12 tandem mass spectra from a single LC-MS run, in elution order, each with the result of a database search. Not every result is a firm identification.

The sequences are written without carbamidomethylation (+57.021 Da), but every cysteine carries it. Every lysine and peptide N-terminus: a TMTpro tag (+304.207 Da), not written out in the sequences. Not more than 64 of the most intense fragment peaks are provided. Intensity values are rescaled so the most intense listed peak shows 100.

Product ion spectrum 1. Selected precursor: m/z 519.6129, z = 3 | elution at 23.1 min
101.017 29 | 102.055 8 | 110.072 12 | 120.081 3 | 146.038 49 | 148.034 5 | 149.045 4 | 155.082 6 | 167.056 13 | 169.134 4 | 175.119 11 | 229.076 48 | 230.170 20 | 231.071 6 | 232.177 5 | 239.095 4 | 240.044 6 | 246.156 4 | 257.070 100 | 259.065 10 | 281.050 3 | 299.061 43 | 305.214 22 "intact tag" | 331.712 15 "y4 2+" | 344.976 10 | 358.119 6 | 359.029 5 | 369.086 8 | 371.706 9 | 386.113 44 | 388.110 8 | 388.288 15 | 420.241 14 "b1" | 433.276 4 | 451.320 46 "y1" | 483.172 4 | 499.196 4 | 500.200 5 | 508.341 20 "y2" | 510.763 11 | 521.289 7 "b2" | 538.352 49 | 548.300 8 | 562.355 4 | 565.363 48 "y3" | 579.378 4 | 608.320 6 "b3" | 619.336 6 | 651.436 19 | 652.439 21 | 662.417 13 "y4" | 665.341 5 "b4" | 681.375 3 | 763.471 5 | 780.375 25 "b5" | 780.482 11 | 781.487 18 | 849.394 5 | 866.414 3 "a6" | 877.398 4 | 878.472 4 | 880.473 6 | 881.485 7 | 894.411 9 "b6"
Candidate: DTSGDNPGGK picked at isotope +1
How sure: 99%
Other contenders: nothing close
PTMs: only the fixed ones
Monoisotopic mass: 1554.8135 Da
Share of listed intensity explained: 25%
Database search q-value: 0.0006

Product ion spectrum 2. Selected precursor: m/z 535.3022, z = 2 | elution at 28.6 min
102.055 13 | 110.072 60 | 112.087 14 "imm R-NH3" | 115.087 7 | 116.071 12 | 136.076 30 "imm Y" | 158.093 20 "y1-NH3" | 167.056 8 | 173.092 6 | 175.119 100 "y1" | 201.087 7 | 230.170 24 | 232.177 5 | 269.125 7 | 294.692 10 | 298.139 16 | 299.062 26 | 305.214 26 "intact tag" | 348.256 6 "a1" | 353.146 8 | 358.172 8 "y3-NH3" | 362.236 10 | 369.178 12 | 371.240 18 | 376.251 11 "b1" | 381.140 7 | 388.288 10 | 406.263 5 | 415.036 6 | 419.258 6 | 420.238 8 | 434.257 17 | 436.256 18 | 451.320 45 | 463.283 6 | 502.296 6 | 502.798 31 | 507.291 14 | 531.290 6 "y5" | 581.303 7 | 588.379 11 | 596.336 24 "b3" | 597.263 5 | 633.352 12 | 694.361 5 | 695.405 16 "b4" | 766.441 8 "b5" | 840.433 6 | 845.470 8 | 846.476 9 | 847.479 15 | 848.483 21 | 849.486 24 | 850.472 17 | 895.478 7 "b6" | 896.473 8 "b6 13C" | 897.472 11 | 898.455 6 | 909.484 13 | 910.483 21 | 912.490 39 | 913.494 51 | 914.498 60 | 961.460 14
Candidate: AYGVAQ[Deamidated]R
How sure: 99%
Other contenders: nothing close
PTMs: deamidation on Q6
Monoisotopic mass: 1068.5888 Da
Share of listed intensity explained: 26%
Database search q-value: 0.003

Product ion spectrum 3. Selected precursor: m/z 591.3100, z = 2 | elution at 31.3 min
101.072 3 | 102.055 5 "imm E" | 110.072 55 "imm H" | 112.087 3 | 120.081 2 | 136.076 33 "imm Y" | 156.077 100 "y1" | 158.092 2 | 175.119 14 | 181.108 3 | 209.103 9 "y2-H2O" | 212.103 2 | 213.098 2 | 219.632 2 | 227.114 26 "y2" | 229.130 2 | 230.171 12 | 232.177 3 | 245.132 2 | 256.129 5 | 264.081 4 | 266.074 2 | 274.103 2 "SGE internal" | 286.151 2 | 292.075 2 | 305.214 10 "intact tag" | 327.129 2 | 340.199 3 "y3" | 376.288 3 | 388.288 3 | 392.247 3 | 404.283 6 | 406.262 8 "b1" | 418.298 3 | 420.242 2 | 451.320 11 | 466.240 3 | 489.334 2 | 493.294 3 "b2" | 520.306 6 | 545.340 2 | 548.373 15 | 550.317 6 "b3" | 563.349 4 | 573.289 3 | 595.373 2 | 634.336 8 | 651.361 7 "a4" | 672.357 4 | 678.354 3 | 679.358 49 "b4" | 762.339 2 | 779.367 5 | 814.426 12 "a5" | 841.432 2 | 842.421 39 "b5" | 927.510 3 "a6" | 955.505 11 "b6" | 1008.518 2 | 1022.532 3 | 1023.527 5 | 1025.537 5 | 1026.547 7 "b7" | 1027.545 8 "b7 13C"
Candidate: TSGEYLAH
How sure: 99%
Other contenders: nothing close
PTMs: only the fixed ones
Monoisotopic mass: 1180.6049 Da
Share of listed intensity explained: 69%
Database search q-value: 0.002

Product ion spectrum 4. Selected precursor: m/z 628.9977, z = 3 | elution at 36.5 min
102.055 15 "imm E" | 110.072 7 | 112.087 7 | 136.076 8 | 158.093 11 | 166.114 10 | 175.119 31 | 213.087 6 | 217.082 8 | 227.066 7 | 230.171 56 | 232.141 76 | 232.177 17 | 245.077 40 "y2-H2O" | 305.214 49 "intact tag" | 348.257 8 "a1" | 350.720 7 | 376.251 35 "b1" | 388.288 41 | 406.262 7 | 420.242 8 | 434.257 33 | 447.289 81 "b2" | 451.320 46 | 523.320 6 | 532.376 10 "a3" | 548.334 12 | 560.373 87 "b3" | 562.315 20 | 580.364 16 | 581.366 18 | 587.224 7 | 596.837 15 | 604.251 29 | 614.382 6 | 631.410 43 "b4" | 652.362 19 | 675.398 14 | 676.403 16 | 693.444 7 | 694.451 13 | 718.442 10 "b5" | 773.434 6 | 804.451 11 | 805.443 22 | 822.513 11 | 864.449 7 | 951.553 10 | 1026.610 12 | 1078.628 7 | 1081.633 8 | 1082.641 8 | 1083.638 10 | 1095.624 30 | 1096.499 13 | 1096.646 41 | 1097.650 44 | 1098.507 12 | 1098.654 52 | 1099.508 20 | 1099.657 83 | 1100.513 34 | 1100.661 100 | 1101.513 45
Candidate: AALASGGNKDEED
How sure: 60%
Other contenders: nothing close

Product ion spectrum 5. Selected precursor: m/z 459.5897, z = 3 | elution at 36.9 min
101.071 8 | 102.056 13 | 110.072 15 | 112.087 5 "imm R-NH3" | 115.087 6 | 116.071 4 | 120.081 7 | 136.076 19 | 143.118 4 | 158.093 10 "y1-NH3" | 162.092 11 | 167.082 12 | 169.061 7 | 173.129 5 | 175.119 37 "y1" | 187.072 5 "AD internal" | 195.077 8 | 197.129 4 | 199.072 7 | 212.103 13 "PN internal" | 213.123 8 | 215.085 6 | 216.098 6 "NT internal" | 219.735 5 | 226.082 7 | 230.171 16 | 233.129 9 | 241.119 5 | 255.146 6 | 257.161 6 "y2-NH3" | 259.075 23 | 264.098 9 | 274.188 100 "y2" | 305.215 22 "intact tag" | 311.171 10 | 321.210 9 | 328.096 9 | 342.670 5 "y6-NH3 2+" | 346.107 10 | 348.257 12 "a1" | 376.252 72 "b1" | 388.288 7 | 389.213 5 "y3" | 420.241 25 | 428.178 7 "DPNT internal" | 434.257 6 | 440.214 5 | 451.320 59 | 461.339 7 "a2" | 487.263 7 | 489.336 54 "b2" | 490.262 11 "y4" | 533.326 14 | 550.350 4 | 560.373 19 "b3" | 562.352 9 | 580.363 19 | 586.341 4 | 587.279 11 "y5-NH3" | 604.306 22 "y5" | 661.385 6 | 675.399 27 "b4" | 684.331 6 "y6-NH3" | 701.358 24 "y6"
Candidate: ALADPNTDVR picked at isotope +1
How sure: 99%
Other contenders: nothing close
PTMs: only the fixed ones
Monoisotopic mass: 1374.7428 Da
Share of listed intensity explained: 53%
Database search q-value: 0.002

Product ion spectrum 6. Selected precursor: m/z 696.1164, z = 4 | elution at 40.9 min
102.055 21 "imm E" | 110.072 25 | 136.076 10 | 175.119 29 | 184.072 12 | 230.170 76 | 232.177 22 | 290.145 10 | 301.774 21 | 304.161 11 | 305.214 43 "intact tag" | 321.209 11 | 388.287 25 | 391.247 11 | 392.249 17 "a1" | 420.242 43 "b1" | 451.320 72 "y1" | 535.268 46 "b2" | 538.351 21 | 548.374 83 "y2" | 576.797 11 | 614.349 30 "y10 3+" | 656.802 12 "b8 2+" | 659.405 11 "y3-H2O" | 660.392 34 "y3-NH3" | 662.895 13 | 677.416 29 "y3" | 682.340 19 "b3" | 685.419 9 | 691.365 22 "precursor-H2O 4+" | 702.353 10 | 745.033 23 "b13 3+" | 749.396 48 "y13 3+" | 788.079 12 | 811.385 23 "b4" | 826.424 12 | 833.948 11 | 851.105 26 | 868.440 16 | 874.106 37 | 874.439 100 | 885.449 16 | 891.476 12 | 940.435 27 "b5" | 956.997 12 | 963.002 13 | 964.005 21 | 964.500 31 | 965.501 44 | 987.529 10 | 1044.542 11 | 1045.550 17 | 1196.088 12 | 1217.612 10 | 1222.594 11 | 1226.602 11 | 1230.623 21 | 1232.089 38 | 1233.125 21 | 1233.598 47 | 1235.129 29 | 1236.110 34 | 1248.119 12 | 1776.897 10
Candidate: DDFEETRDEKTEEPK picked at isotope +1
How sure: 99%
Other contenders: nothing close
PTMs: only the fixed ones
Monoisotopic mass: 2779.4334 Da
Share of listed intensity explained: 38%
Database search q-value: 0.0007

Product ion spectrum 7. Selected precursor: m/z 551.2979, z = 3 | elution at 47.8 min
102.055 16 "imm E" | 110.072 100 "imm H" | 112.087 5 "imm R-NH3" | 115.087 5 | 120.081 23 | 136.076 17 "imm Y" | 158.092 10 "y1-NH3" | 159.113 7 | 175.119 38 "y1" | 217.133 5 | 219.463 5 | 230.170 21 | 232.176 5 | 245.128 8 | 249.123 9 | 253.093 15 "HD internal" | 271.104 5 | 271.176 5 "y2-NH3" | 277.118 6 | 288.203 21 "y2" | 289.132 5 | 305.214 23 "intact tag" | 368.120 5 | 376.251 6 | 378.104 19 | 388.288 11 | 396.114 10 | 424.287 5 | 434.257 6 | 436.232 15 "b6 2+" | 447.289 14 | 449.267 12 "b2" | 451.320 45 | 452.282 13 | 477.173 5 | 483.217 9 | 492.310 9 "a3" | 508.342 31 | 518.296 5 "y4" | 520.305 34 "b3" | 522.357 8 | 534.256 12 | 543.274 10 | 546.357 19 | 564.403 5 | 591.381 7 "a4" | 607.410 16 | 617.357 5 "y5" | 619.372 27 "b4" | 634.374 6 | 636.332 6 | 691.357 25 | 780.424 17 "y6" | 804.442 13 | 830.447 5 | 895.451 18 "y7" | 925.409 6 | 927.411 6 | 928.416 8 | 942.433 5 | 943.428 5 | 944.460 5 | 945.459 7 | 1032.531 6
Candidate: GSAVHDYVTEIR picked at isotope +1
How sure: 99%
Other contenders: nothing close
PTMs: only the fixed ones
Monoisotopic mass: 1649.8698 Da
Share of listed intensity explained: 47%
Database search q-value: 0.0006

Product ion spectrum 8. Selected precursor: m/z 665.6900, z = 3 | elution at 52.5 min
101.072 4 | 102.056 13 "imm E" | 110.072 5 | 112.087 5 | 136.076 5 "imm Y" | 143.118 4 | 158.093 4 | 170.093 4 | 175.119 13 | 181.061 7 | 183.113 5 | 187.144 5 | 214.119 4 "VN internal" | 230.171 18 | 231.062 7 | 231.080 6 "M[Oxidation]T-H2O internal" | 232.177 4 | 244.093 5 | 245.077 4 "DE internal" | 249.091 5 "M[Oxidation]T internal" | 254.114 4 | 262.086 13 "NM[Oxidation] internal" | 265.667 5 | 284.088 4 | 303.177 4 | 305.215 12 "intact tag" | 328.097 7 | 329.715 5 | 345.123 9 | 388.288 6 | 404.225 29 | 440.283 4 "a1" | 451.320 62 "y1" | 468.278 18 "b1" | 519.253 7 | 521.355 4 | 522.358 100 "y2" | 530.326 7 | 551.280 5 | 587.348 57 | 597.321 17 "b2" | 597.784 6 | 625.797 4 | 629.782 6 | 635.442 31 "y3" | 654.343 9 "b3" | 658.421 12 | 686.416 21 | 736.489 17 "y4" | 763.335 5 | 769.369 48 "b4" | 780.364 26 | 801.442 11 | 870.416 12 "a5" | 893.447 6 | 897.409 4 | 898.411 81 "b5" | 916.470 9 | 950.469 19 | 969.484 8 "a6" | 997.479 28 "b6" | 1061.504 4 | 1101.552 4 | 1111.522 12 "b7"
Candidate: YEGDEVNM[Oxidation]TLAK picked at isotope +1
How sure: 99%
Other contenders: nothing close
PTMs: oxidation on M8
Monoisotopic mass: 1993.0323 Da
Share of listed intensity explained: 57%
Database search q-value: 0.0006

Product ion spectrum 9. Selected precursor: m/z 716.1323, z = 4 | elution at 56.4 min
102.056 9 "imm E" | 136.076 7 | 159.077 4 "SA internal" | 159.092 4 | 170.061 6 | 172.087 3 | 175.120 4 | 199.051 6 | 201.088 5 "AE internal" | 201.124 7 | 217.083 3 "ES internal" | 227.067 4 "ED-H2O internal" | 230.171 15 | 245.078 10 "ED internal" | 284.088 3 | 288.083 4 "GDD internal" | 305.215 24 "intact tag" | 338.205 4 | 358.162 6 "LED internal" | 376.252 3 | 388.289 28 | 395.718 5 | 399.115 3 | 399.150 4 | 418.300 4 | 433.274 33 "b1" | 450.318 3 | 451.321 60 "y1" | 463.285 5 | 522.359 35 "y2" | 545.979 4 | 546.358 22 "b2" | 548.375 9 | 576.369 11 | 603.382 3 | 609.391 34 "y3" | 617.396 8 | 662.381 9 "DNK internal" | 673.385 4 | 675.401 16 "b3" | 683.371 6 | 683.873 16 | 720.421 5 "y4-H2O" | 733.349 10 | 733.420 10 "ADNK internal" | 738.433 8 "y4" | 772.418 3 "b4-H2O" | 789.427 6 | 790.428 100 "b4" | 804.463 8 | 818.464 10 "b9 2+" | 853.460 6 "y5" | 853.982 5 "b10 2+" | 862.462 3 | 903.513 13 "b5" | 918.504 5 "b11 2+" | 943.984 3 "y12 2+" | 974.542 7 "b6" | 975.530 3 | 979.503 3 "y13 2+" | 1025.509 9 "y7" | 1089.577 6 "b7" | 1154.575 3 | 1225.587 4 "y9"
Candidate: QLEDIADNKAEGDDESAK picked at isotope +1
How sure: 99%
Other contenders: nothing close
PTMs: only the fixed ones
Monoisotopic mass: 2859.4919 Da
Share of listed intensity explained: 69%
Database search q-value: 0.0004

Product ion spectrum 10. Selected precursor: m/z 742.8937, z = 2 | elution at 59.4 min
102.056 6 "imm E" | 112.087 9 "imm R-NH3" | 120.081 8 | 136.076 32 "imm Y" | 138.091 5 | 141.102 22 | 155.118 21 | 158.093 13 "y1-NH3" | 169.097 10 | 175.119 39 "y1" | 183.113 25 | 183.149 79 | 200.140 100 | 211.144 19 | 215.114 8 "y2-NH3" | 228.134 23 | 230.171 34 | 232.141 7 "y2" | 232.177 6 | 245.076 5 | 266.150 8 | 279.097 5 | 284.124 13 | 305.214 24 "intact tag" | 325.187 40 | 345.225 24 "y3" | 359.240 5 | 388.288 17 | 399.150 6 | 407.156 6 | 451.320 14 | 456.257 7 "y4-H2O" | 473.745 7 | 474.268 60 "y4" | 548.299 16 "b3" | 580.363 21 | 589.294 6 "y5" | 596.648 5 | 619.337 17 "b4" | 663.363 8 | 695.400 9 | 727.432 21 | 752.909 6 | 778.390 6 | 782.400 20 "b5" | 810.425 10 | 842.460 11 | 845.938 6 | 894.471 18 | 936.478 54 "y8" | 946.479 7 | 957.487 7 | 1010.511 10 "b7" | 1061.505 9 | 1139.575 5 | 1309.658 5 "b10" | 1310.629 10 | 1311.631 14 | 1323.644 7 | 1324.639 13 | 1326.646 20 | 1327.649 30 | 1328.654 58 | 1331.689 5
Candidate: GADAYIDEIGR picked at isotope +1
How sure: 99%
Other contenders: nothing close
PTMs: only the fixed ones
Monoisotopic mass: 1482.7639 Da
Share of listed intensity explained: 31%
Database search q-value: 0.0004

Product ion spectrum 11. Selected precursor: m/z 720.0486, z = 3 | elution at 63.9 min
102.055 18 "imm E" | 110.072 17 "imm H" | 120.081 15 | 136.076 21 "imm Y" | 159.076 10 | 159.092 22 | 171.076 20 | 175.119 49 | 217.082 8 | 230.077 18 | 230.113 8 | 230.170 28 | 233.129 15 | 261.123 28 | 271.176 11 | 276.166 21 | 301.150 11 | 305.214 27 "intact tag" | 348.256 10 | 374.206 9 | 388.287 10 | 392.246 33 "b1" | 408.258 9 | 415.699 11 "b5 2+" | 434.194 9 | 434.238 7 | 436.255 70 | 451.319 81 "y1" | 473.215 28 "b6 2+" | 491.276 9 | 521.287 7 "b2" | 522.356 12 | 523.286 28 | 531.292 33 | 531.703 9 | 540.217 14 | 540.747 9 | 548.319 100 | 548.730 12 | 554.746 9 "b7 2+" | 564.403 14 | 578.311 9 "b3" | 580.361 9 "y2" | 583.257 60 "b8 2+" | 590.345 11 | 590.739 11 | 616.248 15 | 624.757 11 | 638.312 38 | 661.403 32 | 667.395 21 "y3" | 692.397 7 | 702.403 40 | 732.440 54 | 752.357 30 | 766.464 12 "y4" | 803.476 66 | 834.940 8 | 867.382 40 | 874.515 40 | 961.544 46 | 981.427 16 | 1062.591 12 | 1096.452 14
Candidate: SEGHDDYGLLVSEK picked at isotope +1
How sure: 99%
Other contenders: nothing close
PTMs: only the fixed ones
Monoisotopic mass: 2156.1247 Da
Share of listed intensity explained: 25%
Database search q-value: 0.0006

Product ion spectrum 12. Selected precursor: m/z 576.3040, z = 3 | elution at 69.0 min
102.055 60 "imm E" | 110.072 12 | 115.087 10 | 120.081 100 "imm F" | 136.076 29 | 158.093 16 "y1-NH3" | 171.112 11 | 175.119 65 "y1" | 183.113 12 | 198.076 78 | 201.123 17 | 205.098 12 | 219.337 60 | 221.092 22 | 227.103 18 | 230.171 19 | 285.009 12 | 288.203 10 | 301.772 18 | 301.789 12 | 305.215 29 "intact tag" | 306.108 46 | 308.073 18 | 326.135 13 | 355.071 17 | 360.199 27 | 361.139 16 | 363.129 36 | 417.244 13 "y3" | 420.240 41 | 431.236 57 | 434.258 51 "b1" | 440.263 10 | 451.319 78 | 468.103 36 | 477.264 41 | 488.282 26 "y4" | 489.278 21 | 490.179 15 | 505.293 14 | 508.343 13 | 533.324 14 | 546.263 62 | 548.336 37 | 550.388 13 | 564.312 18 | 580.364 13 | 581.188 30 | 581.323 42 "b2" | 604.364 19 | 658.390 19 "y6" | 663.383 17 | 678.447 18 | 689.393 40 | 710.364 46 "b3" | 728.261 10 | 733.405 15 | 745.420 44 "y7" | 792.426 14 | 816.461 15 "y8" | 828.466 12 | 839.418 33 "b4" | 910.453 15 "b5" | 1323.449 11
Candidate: EFEEAASGIALER picked at isotope +1
How sure: 99%
Other contenders: nothing close
PTMs: only the fixed ones
Monoisotopic mass: 1724.8906 Da
Share of listed intensity explained: 32%
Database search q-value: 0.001

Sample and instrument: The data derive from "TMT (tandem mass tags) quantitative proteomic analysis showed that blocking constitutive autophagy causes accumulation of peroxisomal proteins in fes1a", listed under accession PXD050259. Species: Arabidopsis thaliana. Experimental condition: material: seedlings; medium: MS solid medium. enzyme=trypsin. Fragmentation by HCD; spectra measured on Q Exactive HF.